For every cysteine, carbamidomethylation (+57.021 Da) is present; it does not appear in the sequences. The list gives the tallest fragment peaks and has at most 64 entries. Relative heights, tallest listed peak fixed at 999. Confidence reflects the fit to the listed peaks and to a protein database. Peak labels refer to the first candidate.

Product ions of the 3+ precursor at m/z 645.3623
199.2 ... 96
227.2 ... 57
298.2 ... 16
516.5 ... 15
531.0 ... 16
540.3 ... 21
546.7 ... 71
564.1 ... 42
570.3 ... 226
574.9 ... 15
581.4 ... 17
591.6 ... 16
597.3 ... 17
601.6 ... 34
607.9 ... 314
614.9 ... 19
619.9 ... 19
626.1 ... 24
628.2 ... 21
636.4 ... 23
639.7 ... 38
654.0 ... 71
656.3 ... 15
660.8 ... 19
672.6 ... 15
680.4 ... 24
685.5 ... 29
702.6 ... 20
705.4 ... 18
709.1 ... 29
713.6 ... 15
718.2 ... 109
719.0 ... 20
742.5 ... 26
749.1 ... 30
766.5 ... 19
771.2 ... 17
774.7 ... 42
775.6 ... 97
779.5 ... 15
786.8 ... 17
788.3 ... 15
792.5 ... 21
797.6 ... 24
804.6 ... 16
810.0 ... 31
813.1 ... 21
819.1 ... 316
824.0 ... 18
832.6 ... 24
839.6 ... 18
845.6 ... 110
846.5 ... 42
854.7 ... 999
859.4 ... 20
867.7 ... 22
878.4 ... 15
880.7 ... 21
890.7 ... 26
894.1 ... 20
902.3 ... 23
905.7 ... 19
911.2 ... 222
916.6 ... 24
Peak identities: y5 702.6; y7 +TI 916.6; y10++ +NYI 654.0; y11++ +K 718.2; y12++ +D 775.6; y13++ +S 819.1; y14++ +A 854.7; y14+++ 570.3; y15++ +L 911.2; b2 +IL 227.2; b7 742.5; b15++ 880.7; y6-H2O 797.6; y14-H2O++ 845.6; a2 199.2; y15+++ or b11-H2O++ 607.9
Putative IDs:
1. ILASDKNYITIEELRR, probability 99%
Modifications: none; Explained intensity: 71%; Bond coverage: 10 of 15; Protein's organism: Pogona vitticeps; Measured neutral mass: 1933.065 Da

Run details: The sample originates from Pogona vitticeps. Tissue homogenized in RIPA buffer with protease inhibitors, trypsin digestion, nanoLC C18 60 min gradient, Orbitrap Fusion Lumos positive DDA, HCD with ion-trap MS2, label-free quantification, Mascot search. Protease used: trypsin. The mass spectrometer used for acquisition was Orbitrap Fusion Lumos. Fragments were measured at unit resolution, so match them within 0.5 m/z.